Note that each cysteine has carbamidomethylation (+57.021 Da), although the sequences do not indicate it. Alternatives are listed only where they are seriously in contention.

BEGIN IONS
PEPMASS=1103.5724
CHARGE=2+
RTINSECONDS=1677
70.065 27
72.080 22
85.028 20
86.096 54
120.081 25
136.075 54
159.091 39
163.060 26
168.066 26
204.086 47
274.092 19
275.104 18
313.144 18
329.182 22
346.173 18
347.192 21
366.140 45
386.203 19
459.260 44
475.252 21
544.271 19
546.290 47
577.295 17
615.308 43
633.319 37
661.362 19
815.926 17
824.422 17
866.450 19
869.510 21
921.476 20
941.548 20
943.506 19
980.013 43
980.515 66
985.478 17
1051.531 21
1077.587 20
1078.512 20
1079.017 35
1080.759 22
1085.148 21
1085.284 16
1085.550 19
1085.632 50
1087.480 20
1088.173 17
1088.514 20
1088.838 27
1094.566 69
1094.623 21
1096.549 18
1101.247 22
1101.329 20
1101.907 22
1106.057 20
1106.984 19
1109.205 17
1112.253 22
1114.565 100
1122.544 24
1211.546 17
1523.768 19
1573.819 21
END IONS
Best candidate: TPFISPLLASQSMSIGTQVGTA [strong]
Mass error: -2.2 ppm | Share of listed intensity explained: 29% | Bonds covered: 7 of 21 | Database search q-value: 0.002 | From protein: Acrosin-binding protein (ACRBP, A0A9L0R2I4) | Location: 535-556 | Protein's organism: Equus caballus | Specificity: one end was not made by the enzyme
Peak labels: 70.065 -> imm. P, 72.080 -> imm. V, 86.096 -> imm. L/I, 120.081 -> imm. F, 329.182 -> y4-H2O, 346.173 -> b3, 347.192 -> y4, 386.203 -> int(GTQV), 459.260 -> b4, 475.252 -> y5, 546.290 -> b5, 615.308 -> y7-H2O, 633.319 -> y7, 869.510 -> b8, 1094.566 -> p-H2O++, 1573.819 -> b15

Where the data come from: Digested with trypsin. Fragmentation mode: CID.